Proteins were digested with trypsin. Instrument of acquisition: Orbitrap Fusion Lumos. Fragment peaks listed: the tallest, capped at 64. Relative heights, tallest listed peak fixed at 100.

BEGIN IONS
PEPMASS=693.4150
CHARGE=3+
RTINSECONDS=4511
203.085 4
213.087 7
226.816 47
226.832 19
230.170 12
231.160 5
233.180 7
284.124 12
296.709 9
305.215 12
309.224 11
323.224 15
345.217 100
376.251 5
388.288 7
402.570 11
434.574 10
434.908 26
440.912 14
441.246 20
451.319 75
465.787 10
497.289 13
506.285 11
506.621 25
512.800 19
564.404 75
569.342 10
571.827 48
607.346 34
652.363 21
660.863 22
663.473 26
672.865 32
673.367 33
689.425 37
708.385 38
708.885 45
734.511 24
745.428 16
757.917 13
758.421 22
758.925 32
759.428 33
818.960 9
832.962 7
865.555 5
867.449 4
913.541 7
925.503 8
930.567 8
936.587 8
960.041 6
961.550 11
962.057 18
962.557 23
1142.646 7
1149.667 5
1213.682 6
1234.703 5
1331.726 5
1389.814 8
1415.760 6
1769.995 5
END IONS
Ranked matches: {"[TMTpro]-RIN[Deamidated]GIAPDAMAVLK[TMTpro]": 0.98}
Mods: a TMTpro tag on the N-terminus, deamidation on N3 and a TMTpro tag on K14; Molecular formula: C80[13C]14H162N20[15N]4O25S; Calculated mass: 2077.2215 Da; Precursor error: +0.8 ppm; Protein's organism: Bdellovibrio bacteriovorus; Observed mass: 2077.223 Da; Residues whose order the peaks leave open: I2-N3, G4-A6, P7-D8
Ion assignments: 345.217: b3++ | 451.319: y1 | 564.404: y2 | 571.827: b8++ | 708.885: b11++ iso1 | 708.385: b11++ | 689.425: b3 | 607.346: b9++ | 759.428: b12++ iso3 | 673.367: b10++ iso1 | 672.865: b10++ | 758.925: b12++ iso2 | 663.473: y3 | 734.511: y4 | 758.421: b12++ iso1 | 757.917: b12++ | 284.124: internal APD | 305.215: whole tag | 465.787: b6++ | 930.567: b6 | 1389.814: y11 | 936.587: y6 | 1142.646: b8 | 213.087: internal PD | 913.541: b6-NH3 | 1415.760: b11 | 1213.682: b9 | 231.160: b1++ | 865.555: y5 | 203.085: internal AM